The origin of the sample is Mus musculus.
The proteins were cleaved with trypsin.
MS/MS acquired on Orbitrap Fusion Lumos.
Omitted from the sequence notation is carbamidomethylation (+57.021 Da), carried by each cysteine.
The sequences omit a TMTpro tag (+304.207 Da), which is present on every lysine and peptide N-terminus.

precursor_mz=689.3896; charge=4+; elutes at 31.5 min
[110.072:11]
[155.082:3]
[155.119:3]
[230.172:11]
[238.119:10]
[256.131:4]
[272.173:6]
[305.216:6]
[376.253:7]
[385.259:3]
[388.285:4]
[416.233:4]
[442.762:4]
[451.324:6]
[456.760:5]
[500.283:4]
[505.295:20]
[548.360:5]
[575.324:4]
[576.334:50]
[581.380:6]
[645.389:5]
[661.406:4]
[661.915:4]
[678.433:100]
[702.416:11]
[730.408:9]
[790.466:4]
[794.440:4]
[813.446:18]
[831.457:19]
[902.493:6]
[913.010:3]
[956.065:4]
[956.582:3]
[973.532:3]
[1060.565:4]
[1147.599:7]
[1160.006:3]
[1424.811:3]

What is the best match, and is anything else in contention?
AEAPGTVSSAAEGPKDPPVLPR
Confidence in the match: 99%
Next best: -

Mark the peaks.
272.173 [y2], 385.259 [y3], 581.380 [y5], 678.433 [y6], 661.915 [y9++], 790.466 [y12++], 913.010 [y15++], 376.253 [b1], 505.295 [b2], 576.334 [b3], 730.408 [b5], 831.457 [b6], 661.406 [y6-NH3], 813.446 [b6-H2O], 702.416 [a5], 155.082 [PG internal], 238.119 [PGT-H2O internal], 256.131 [PGT internal], 645.389 [PKD internal], 305.216 [tag ion]

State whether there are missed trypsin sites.
1 left uncut: after K15.

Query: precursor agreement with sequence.
Using the theoretical m/z of 689.3875, one obtains an error of +3.0 ppm.